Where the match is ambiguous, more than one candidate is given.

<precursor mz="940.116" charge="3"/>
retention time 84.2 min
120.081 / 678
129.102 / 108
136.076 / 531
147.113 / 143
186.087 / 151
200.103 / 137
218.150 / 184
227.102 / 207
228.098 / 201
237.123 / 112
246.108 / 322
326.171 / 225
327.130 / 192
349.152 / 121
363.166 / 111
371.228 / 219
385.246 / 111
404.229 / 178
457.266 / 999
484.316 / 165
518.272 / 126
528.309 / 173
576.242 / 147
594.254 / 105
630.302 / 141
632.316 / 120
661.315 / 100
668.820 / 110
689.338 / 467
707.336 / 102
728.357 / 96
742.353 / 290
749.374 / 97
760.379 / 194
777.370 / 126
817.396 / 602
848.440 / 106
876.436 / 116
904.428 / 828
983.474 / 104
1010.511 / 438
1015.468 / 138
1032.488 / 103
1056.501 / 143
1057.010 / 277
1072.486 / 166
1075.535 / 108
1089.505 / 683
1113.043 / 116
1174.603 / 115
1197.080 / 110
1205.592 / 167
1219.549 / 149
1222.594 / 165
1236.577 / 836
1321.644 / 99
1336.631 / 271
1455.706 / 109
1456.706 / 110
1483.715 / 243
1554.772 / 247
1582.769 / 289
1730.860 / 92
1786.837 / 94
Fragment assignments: 147.11 = y(1); 218.15 = y(2); 404.23 = y(3); 518.27 = y(4); 632.32 = y(5); 689.34 = y(6); 760.38 = y(7); 817.40 = y(8); 904.43 = y(9); 1032.49 = y(10); 1089.51 = y(11); 1236.58 = y(12); 1056.50 = y(19) 2+; 1113.04 = y(20) 2+; 1205.59 = y(22) 2+; 246.11 = b(3); 594.25 = b(6); 707.34 = b(7); 1010.51 = b(9); 1222.59 = b(11); 1336.63 = b(12); 668.82 = b(12) 2+; 742.35 = b(13) 2+; 1582.77 = b(14); 129.10 = y(1)-H2O; 1015.47 = y(10)-NH3; 1072.49 = y(11)-NH3; 1219.55 = y(12)-NH3; 1197.08 = y(22)-NH3 2+; 228.10 = b(3)-H2O; 576.24 = b(6)-H2O; 1554.77 = a(14); 186.09 = internal-GQ; 327.13 = internal-PDN; 349.15 = internal-YGQ; 120.08 = immonium F; 136.08 = immonium Y; 1057.01 = y(19) 2+ isotope
Match: SGTYGQIFRPDNFVFGQSGAGNNWAK
Conf.: very high, 99%
Modifications: none
Calculated monoisotopic mass: 2817.3259 Da
Cleavages seen: 20 of 25
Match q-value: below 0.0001
Measured neutral mass: 2817.326 Da
Residues the ladder does not order: S1-T3, G5-Q6, F8-R9, P10-D11

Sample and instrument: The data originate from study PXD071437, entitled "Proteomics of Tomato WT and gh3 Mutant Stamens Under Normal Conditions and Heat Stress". The biological material was derived from Solanum lycopersicum. Sample conditions: strain: Micro-Tom; material: stamens from 10 mm floral buds. Proteolysis was carried out with trypsin. Spectra were acquired on Q Exactive.